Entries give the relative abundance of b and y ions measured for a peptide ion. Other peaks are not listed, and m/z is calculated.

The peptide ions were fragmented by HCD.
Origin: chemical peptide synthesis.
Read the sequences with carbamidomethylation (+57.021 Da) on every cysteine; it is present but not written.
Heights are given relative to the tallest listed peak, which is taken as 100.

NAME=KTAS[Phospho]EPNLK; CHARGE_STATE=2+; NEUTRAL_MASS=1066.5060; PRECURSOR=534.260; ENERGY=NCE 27
m/e | Abundance | annotation
:-: | :-: | :-:
147.113 | 51 | y1
230.150 | 25 | b2
260.197 | 23 | y2
301.187 | 11 | b3
470.213 | 8 | y8++
471.293 | 100 | y4
597.228 | 23 | b5
600.335 | 32 | y5
767.333 | 21 | y6
808.324 | 36 | b7
838.371 | 21 | y7
921.408 | 47 | b8
939.418 | 64 | y8

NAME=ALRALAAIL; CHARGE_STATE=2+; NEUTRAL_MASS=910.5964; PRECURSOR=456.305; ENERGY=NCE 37
m/e | Abundance | annotation
:-: | :-: | :-:
132.102 | 24 | y1
185.128 | 2 | b2
245.186 | 4 | y2
341.230 | 5 | b3
412.267 | 3 | b4
525.351 | 7 | b5
596.388 | 39 | b6
667.425 | 100 | b7
780.509 | 10 | b8

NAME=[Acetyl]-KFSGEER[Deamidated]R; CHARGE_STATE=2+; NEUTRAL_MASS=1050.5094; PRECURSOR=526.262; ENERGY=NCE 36
m/e | Abundance | annotation
:-: | :-: | :-:
171.113 | 100 | b1
175.119 | 83 | y1
318.181 | 55 | b2
332.204 | 20 | y2
405.213 | 6 | b3
461.247 | 13 | y3
590.289 | 7 | y4
647.311 | 45 | y5
734.343 | 93 | y6
881.411 | 75 | y7

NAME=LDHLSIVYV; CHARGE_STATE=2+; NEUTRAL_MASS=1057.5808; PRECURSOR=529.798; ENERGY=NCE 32
m/e | Abundance | annotation
:-: | :-: | :-:
118.086 | 55 | y1
281.150 | 100 | y2
366.177 | 34 | b3
479.261 | 39 | b4
566.293 | 65 | b5
679.377 | 50 | b6
778.446 | 91 | b7
941.509 | 19 | b8

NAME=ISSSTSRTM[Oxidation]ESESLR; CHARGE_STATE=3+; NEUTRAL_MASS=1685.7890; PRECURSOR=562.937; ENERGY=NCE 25
m/e | Abundance | annotation
:-: | :-: | :-:
201.123 | 25 | b2
484.229 | 24 | b9++
563.267 | 28 | b6
606.288 | 7 | y10++
656.812 | 11 | y11++
700.328 | 18 | y12++
743.844 | 100 | y13++
787.360 | 80 | y14++

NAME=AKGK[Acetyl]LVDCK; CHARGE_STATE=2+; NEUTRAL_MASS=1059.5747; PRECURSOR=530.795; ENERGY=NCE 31
m/e | Abundance | annotation
:-: | :-: | :-:
147.113 | 11 | y1
200.139 | 26 | b2
257.161 | 1 | b3
307.143 | 100 | y2
422.170 | 24 | y3
427.266 | 9 | b4
495.276 | 31 | y8++
521.239 | 18 | y4
540.350 | 9 | b5
634.323 | 24 | y5
639.419 | 11 | b6
754.446 | 40 | b7
804.428 | 8 | y6
861.450 | 98 | y7
914.476 | 4 | b8

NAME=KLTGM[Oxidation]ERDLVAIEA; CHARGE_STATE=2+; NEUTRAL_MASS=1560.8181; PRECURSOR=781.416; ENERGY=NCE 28
m/e | Abundance | annotation
:-: | :-: | :-:
219.098 | 11 | y2
242.186 | 11 | b2
332.182 | 9 | y3
343.234 | 2 | b3
403.219 | 4 | y4
474.234 | 4 | b8++
530.776 | 11 | b9++
580.311 | 35 | b10++
615.829 | 100 | b11++
672.371 | 67 | b12++
736.893 | 63 | b13++
947.461 | 4 | b8
1060.546 | 4 | b9
1159.614 | 11 | b10
1230.651 | 13 | b11
1320.646 | 9 | y12
1343.735 | 7 | b12
1433.730 | 2 | y13

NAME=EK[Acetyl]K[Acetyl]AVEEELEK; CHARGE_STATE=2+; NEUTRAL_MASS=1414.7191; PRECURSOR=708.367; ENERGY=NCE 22
m/e | Abundance | annotation
:-: | :-: | :-:
147.113 | 13 | y1
276.155 | 11 | y2
300.155 | 16 | b2
389.239 | 12 | y3
470.261 | 12 | b3
518.282 | 11 | y4
541.298 | 2 | b4
558.793 | 27 | y9++
640.366 | 8 | b5
643.846 | 25 | y10++
647.325 | 25 | y5
776.367 | 100 | y6
875.436 | 55 | y7
946.473 | 94 | y8
1116.578 | 61 | y9
1140.578 | 3 | b9
1286.684 | 6 | y10

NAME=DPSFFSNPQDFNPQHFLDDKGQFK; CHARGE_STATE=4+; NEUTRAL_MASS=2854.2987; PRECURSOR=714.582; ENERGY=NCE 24
m/e | Abundance | annotation
:-: | :-: | :-:
147.113 | 1 | y1
213.087 | 16 | b2
294.181 | 2 | y2
300.119 | 19 | b3
304.182 | 2 | y5++
361.695 | 13 | y6++
447.187 | 12 | b4
479.261 | 2 | y4
487.249 | 7 | y12+++
525.263 | 2 | y13+++
549.285 | 2 | y9++
574.286 | 6 | y14+++
594.256 | 16 | b5
607.356 | 5 | y5
612.629 | 2 | y15+++
617.814 | 4 | y10++
681.288 | 7 | b6
681.844 | 5 | y11++
687.666 | 100 | y17+++
722.383 | 4 | y6
725.680 | 11 | y18+++
730.370 | 41 | y12++
754.691 | 12 | y19+++
787.392 | 17 | y13++
795.331 | 24 | b7
803.713 | 33 | y20+++
837.410 | 3 | y7
852.736 | 12 | y21+++
860.926 | 19 | y14++
881.747 | 10 | y22+++
918.439 | 37 | y15++
950.494 | 2 | y8
982.469 | 6 | y16++
1020.442 | 1 | b9
1030.995 | 19 | y17++
1088.016 | 1 | y18++
1097.563 | 1 | y9
1131.532 | 2 | y19++
1135.469 | 3 | b10

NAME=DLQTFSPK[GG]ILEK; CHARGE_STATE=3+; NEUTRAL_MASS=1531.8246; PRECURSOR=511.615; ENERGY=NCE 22
m/e | Abundance | annotation
:-: | :-: | :-:
147.113 | 10 | y1
229.118 | 53 | b2
276.155 | 8 | y2
357.177 | 12 | b3
372.734 | 3 | y5++
389.239 | 9 | y3
421.261 | 53 | y6++
458.225 | 6 | b4
464.777 | 36 | y7++
502.324 | 11 | y4
538.311 | 20 | y8++
588.835 | 57 | y9++
652.864 | 100 | y10++
692.325 | 4 | b6
744.461 | 4 | y5
841.514 | 24 | y6
928.546 | 19 | y7
1075.615 | 5 | y8
1144.600 | 3 | b9

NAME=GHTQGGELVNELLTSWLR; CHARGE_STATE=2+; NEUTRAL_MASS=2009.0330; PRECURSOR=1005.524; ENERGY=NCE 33
m/e | Abundance | annotation
:-: | :-: | :-:
175.119 | 16 | y1
195.088 | 100 | b2
288.203 | 3 | y2
296.135 | 48 | b3
424.194 | 11 | b4
474.282 | 3 | y3
481.215 | 10 | b5
538.237 | 4 | b6
561.314 | 12 | y4
662.362 | 23 | y5
667.279 | 13 | b7
775.446 | 19 | y6
780.363 | 13 | b8
861.926 | 4 | b16++
879.432 | 12 | b9
888.530 | 17 | y7
977.013 | 13 | y17++
993.475 | 4 | b10
1017.573 | 14 | y8
1131.616 | 42 | y9
1230.684 | 36 | y10
1343.768 | 18 | y11
1472.811 | 9 | y12
1529.832 | 12 | y13
1586.854 | 30 | y14
1714.912 | 14 | y15
1815.960 | 11 | y16

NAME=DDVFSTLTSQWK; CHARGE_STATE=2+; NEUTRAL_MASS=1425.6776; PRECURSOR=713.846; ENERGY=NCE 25
m/e | Abundance | annotation
:-: | :-: | :-:
147.113 | 8 | y1
231.061 | 26 | b2
330.130 | 91 | b3
333.192 | 15 | y2
461.251 | 7 | y3
477.198 | 20 | b4
548.283 | 28 | y4
549.285 | 12 | y9++
564.230 | 9 | b5
598.819 | 5 | y10++
649.330 | 48 | y5
665.278 | 3 | b6
762.414 | 30 | y6
778.362 | 4 | b7
863.462 | 43 | y7
879.409 | 5 | b8
950.494 | 100 | y8
1097.563 | 90 | y9
1196.631 | 4 | y10
1280.579 | 3 | b11

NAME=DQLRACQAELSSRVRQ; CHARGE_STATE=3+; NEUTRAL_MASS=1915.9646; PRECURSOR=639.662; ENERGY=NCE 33
m/e | Abundance | annotation
:-: | :-: | :-:
147.076 | 42 | y1
244.093 | 64 | b2
357.177 | 9 | b3
366.709 | 9 | y6++
372.677 | 12 | b6++
402.246 | 9 | y3
423.251 | 100 | y7++
436.706 | 15 | b7++
472.224 | 12 | b8++
487.773 | 9 | y8++
513.278 | 12 | b4
523.291 | 15 | y9++
536.746 | 15 | b9++
584.315 | 12 | b5
587.320 | 24 | y10++
667.336 | 15 | y11++
702.854 | 73 | y12++
744.346 | 18 | b6
758.370 | 9 | b13++
807.904 | 9 | b14++
872.404 | 24 | b7
943.441 | 21 | b8
1072.484 | 55 | b9